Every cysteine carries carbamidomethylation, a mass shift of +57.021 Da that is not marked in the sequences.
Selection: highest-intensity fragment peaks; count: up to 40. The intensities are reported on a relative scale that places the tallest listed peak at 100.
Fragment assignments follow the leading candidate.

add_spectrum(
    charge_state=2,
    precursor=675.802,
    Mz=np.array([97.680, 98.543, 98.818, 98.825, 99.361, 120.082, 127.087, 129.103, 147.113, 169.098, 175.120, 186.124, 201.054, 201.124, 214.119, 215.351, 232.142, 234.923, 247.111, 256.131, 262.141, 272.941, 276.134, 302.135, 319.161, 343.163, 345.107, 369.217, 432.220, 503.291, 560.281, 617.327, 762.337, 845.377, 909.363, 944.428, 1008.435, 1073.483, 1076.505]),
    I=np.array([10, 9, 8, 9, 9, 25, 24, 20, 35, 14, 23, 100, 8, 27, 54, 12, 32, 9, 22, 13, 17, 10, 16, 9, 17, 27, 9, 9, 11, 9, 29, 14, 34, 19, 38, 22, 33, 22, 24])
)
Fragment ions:
* 175.12 = y1
* 186.12 = a2
* 214.12 = b2
* 232.14 = y2
* 247.11 = VM(+15.99) internal
* 343.16 = b3
* 432.22 = y4
* 762.34 = y7
* 845.38 = y8-CH4SO
* 909.36 = y8
* 1008.44 = y9
* 1073.48 = y10-CH4SO
Potential peptides:
1) NVEVM(+15.99)NTDAEGR - 0.99
Modifications: oxidation on M5 | Formula: C52H87N17O23S | Cleavages seen: 7 of 11 | Organism: Enterobacter cloacae | Precursor neutral mass: 1349.589 Da | Stretches of unproven order: N1-V2, N6-D8, A9-E10

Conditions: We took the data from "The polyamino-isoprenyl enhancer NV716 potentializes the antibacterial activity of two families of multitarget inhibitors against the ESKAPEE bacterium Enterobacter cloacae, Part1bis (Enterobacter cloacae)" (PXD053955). The sample comes from Enterobacter cloacae. Protease: trypsin. Note that the instrument was Q Exactive Plus. The software merged each recognised isotope cluster into one peak at charge 1.